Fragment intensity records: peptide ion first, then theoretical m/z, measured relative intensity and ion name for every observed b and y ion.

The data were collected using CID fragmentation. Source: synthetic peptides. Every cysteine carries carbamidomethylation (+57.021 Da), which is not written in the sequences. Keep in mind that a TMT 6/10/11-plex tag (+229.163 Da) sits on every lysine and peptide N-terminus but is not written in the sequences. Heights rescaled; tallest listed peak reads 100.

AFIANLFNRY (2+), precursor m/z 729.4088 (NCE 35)
(301.207, 4) [b1]
(338.182, 2) [y2]
(413.714, 4) [y6 2+]
(452.225, 6) [y3]
(505.775, 1) [y8 2+]
(561.360, 45) [b3]
(579.309, 2) [y9 2+]
(599.294, 18) [y4]
(632.397, 30) [b4]
(638.872, 100) [b9 2+]
(712.378, 27) [y5]
(746.440, 61) [b5]
(826.421, 25) [y6]
(859.524, 64) [b6]
(897.458, 46) [y7]
(1006.592, 32) [b7]
(1120.635, 16) [b8]
(1157.610, 5) [y9]

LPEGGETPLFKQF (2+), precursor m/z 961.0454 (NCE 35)
(343.254, 5) [b1]
(569.350, 2) [b3]
(651.403, 3) [y3]
(789.922, 4) [y12 2+]
(798.471, 3) [y4]
(812.435, 3) [b6]
(814.477, 100) [b11 2+]
(878.506, 10) [b12 2+]
(913.483, 4) [b7]
(1008.608, 9) [y6]
(1109.656, 4) [y7]
(1123.620, 1) [b9]
(1352.741, 4) [y10]
(1578.837, 14) [y12]

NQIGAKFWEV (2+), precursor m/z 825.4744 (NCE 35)
(344.213, 6) [b1]
(472.272, 16) [b2]
(535.840, 19) [b6 2+]
(585.356, 13) [b3]
(589.842, 2) [y8 2+]
(609.374, 31) [b7 2+]
(642.377, 9) [b4]
(653.871, 2) [y9 2+]
(702.414, 28) [b8 2+]
(713.414, 7) [b5]
(766.935, 100) [b9 2+]
(937.534, 5) [y5]
(1008.572, 4) [y6]
(1065.593, 23) [y7]
(1070.672, 2) [b6]
(1178.677, 8) [y8]
(1217.741, 1) [b7]
(1306.736, 3) [y9]
(1403.820, 2) [b8]

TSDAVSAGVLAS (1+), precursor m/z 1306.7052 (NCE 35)
(418.250, 1) [b2]
(533.277, 42) [b3]
(604.314, 22) [b4]
(703.382, 40) [b5]
(790.414, 23) [b6]
(861.452, 26) [b7]
(918.473, 60) [b8]
(1017.541, 100) [b9]
(1130.625, 90) [b10]
(1201.663, 82) [b11]

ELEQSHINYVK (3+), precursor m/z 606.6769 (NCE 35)
(359.213, 5) [b1]
(376.276, 34) [y1]
(433.271, 1) [y5 2+]
(472.297, 6) [b2]
(475.344, 41) [y2]
(477.248, 73) [b6 2+]
(501.800, 9) [y6 2+]
(533.790, 29) [b7 2+]
(545.316, 3) [y7 2+]
(590.812, 35) [b8 2+]
(638.407, 36) [y3]
(672.343, 47) [b9 2+]
(673.867, 9) [y9 2+]
(721.878, 15) [b10 2+]
(729.398, 17) [b4]
(730.409, 9) [y10 2+]
(752.450, 100) [y4]
(816.430, 39) [b5]
(865.534, 26) [y5]
(953.489, 10) [b6]

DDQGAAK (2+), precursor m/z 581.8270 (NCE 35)
(345.197, 21) [b1]
(352.219, 10) [y5 2+]
(376.276, 16) [y1]
(409.732, 2) [y6 2+]
(447.313, 13) [y2]
(460.224, 100) [b2]
(518.350, 10) [y3]
(575.371, 16) [y4]
(588.283, 6) [b3]
(645.304, 6) [b4]
(703.430, 51) [y5]
(716.341, 13) [b5]
(787.378, 12) [b6]
(818.457, 24) [y6]

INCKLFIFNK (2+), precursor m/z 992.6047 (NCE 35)
(343.254, 12) [b1]
(376.276, 39) [y1]
(457.297, 12) [b2]
(490.319, 36) [y2]
(544.339, 3) [b5 2+]
(617.328, 19) [b3]
(617.873, 10) [b6 2+]
(637.387, 93) [y3]
(674.415, 20) [b7 2+]
(684.444, 15) [y7 2+]
(747.949, 12) [b8 2+]
(750.471, 42) [y4]
(764.460, 27) [y8 2+]
(804.970, 25) [b9 2+]
(821.481, 91) [y9 2+]
(897.540, 68) [y5]
(974.586, 80) [b4]
(1010.624, 31) [y6]
(1087.670, 58) [b5]
(1234.738, 71) [b6]
(1347.822, 100) [b7]
(1367.881, 17) [y7]
(1494.891, 56) [b8]
(1527.912, 15) [y8]
(1608.934, 49) [b9]
(1641.955, 52) [y9]